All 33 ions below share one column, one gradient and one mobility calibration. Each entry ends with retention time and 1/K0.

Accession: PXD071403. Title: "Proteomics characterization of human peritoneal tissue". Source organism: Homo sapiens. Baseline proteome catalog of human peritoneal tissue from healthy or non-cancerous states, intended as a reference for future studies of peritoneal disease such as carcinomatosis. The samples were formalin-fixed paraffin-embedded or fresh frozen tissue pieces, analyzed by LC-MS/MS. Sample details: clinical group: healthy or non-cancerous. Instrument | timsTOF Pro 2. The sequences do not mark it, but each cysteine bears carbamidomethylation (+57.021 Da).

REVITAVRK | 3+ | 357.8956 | 4.4 min | 0.677
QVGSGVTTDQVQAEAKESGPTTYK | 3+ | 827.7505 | 13.3 min | 0.995
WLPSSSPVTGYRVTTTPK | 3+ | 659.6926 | 19.7 min | 0.946
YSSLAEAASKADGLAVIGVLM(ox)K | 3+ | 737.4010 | 31.5 min | 1.007
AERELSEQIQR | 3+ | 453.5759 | 7.3 min | 0.699
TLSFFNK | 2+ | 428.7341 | 20.0 min | 0.737
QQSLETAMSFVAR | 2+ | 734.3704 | 26.8 min | 0.974
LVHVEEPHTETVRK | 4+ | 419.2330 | 6.4 min | 0.729
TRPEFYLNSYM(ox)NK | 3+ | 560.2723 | 15.5 min | 0.828
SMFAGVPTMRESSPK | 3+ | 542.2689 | 17.3 min | 0.790
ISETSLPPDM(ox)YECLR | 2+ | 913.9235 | 19.9 min | 1.090
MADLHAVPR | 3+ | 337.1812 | 9.0 min | 0.708
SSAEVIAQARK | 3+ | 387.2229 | 5.5 min | 0.731
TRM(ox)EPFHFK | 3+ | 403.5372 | 8.0 min | 0.727
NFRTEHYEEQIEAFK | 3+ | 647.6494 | 17.2 min | 0.876
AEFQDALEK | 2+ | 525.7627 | 13.5 min | 0.827
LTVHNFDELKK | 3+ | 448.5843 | 11.7 min | 0.714
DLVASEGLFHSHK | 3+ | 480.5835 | 15.6 min | 0.754
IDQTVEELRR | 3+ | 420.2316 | 9.5 min | 0.715
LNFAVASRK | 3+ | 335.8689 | 9.9 min | 0.669
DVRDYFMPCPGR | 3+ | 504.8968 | 22.7 min | 0.747
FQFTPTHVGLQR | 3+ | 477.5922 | 18.8 min | 0.776
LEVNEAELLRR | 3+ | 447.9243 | 18.0 min | 0.746
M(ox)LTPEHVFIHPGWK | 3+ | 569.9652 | 19.0 min | 0.803
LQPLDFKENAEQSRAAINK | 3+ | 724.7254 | 15.9 min | 0.953
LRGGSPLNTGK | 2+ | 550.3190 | 5.2 min | 0.845
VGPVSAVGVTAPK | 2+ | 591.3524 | 14.5 min | 0.915
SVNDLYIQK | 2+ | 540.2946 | 13.0 min | 0.849
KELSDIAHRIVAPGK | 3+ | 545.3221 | 13.2 min | 0.828
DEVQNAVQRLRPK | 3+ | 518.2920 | 15.2 min | 0.770
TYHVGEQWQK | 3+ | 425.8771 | 8.9 min | 0.712
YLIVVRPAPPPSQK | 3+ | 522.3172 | 15.4 min | 0.770
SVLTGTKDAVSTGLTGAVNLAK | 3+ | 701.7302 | 27.1 min | 0.998